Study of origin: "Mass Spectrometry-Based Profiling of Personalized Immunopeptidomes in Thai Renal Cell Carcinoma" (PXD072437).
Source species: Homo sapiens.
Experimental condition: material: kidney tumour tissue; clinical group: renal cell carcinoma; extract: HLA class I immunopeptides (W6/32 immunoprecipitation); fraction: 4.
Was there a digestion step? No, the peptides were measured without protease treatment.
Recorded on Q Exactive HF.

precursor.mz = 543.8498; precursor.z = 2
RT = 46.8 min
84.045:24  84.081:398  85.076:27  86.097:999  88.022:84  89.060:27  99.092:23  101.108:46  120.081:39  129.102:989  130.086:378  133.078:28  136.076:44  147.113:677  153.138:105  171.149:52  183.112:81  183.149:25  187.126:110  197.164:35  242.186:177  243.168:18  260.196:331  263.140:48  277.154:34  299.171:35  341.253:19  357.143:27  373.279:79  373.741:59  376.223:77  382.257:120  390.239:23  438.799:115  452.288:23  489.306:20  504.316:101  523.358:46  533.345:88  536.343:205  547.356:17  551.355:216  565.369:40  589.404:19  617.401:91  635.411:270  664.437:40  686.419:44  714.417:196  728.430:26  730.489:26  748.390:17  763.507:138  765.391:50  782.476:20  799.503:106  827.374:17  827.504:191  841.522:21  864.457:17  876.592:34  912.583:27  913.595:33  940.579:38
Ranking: {"KVLEFPLLK": "near certain"}
PTMs: none
Calculated monoisotopic mass: 1085.6849 Da
Share of listed intensity explained: 65%
Cleavages seen: 5 of 8
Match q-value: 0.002
Protein's organism: Homo sapiens
Residues whose order the peaks leave open: K1-L3, F5-P6
What each peak is: 147.113: y1, 260.196: y2, 373.279: y3, 617.401: y5, 341.253: b3, 714.417: b6, 827.504: b7, 940.579: b8, 129.102: y1-H2O, 130.086: y1-NH3, 242.186: y2-H2O, 243.168: y2-NH3, 728.430: y6-H2O, 841.522: y7-H2O, 452.288: b4-H2O, 101.108: a1, 686.419: a6, 799.503: a7, 84.045: imm E-H2O, 84.081: imm K-NH3, 86.097: imm L/I, 120.081: imm F